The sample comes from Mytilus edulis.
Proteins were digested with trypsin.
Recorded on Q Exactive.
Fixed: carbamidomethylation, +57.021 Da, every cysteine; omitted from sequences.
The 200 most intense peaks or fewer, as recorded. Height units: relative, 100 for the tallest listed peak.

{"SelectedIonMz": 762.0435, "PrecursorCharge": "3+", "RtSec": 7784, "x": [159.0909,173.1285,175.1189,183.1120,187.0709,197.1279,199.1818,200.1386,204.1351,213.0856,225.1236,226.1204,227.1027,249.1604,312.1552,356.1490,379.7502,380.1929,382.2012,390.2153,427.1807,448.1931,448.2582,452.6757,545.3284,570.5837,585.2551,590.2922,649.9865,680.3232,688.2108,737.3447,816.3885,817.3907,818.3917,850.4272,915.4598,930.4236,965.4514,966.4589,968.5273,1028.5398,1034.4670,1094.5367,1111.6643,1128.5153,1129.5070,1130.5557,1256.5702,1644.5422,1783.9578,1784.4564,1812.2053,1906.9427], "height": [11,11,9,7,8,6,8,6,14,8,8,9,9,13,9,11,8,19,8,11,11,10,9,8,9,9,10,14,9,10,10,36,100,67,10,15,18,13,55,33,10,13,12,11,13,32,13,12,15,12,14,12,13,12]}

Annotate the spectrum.
y2 +GK at 204.1351, y3 +W at 390.2153, y5 +EA at 590.2922, y7 +PE at 816.3885, y8 +V at 915.4598, y9 +L at 1028.5398, b3 +EHL at 380.1929, b6 +IDE at 737.3447, b7 +L at 850.4272, b8 +D at 965.4514, b9 +Y at 1128.5153, b10 +Q at 1256.5702, int(VP) at 197.1279, int(PE) at 227.1027, int(PEEA) at 427.1807, immonium W at 159.0909, y7+i at 817.3907, y7+2i at 818.3917, b8+i at 966.4589

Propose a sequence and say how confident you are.
1) EHLIDELDYQLVPEEAWGK (secure)

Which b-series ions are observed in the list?
b3, b6, b7, b8, b9 and b10.

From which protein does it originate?
Ubiquitin carboxyl-terminal hydrolase (MEDL_25517, A0A8S3S3K4), residues 148 to 166.

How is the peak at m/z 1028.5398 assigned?
Ion: y9. m/z: 1028.5398. Corresponds to the last 9 residues (LVPEEAWGK), charge 1+.

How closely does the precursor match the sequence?
The error is +1.2 ppm relative to the theoretical m/z of 762.0426.